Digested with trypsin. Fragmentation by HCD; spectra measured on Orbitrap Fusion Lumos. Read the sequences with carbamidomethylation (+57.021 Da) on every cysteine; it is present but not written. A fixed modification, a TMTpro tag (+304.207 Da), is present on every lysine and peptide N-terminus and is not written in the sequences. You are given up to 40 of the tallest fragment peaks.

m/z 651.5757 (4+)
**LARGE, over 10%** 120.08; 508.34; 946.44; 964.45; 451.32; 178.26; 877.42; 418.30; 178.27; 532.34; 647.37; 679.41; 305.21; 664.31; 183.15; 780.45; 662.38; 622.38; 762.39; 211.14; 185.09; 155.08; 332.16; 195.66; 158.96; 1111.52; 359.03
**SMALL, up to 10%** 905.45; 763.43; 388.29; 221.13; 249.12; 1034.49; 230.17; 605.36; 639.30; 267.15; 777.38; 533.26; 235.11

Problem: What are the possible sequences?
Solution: INDDDSFTTFFSETGNGK
Match confidence: 99%
Other contenders: none close

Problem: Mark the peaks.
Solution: 120.08 -> imm. F, 508.34 -> y(2), 946.44 -> b(6)-18, 964.45 -> b(6), 451.32 -> y(1), 877.42 -> b(5), 418.30 -> b(1), 532.34 -> b(2), 647.37 -> b(3), 679.41 -> y(4), 305.21 -> whole tag, 780.45 -> y(5), 662.38 -> y(4)-17, 622.38 -> y(3), 762.39 -> b(4), 1111.52 -> b(7), 763.43 -> y(5)-17, 221.13 -> int FT-28, 249.12 -> int FT, 605.36 -> y(3)-17, 235.11 -> int SF

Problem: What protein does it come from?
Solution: Tubulin alpha-8 chain (Tuba8, Q9JJZ2), residues 43 to 60.

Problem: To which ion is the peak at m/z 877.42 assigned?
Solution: You are looking at b(5) at m/z 877.42, which corresponds to the first 5 residues (INDDD), charge 1+.

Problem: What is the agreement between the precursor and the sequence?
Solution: Expected m/z 651.5744; deviation +2.0 ppm.

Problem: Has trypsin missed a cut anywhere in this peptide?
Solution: No, none.